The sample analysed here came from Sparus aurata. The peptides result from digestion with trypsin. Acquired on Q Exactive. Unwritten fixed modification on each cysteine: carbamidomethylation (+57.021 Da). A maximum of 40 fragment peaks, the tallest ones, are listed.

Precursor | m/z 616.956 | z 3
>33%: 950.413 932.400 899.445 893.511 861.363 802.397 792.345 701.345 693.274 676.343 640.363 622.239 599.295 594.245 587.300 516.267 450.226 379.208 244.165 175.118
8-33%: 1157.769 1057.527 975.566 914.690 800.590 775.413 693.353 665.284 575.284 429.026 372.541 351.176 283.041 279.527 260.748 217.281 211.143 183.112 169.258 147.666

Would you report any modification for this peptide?
Yes. To report: cyclisation to pyroglutamate on the N-terminus.

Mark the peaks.
175.118  y1
622.239  b6
802.397  y7
450.226  y8^2
861.363  b9-18
701.345  y6
950.413  b10
516.267  y4
792.345  b8
587.300  y5
379.208  y3
594.245  a6
899.445  y8
693.274  b7
932.400  b10-18
351.176  y6^2
665.284  a7
183.112  a2

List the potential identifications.
[Gln->pyro-Glu]-QVGCGHAVSAPTNAHFGR (0.99)

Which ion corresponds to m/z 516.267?
The peak at m/z 516.267 is the ion y4, which here means the last 4 residues (HFGR), charge 1+.